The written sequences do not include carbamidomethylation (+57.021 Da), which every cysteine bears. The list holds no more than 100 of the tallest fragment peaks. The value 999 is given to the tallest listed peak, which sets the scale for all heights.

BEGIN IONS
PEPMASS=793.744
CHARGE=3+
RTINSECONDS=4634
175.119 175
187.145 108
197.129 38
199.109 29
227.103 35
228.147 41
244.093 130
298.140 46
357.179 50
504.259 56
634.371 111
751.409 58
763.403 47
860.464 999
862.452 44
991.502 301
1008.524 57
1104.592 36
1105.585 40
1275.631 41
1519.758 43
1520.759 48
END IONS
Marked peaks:
175.119: y(1) +R
634.371: y(6)
763.403: y(7) +E
860.464: y(8) +P
991.502: y(9) +M
1104.592: y(10) +L
228.147: b(2) +AR
504.259: b(4) +FE
1275.631: b(11)
1519.758: b(13) +LM
199.109: PE-28 internal
227.103: PE internal
244.093: DQ internal
298.140: PEA internal
357.179: LDQ internal
1105.585: y(10) isotope
1520.759: b(13) isotope
Best candidate: ARFEKGETLDQLMPEAFAAVR
Confidence in the match: probable
Alternatives: none
PTMs: none | Formula: C105H167N29O32S | Calculated mass: 2378.2053 Da | Backbone bonds with an ion: 8 of 20 | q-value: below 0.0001 | Protein: Protein translocase subunit SecA (secA, A0AAJ5V9M0) | Location: 51-71 | Measured neutral mass: 2378.210 Da | Residues the ladder does not order: A1-R2, F3-E4, K5-Q11, A16-V20

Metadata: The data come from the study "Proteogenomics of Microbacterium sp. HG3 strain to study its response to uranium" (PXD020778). Sample species: Microbacterium sp. Sample conditions: strain: HG3. Cleavage enzyme: trypsin. Acquisition instrument: Q Exactive HF.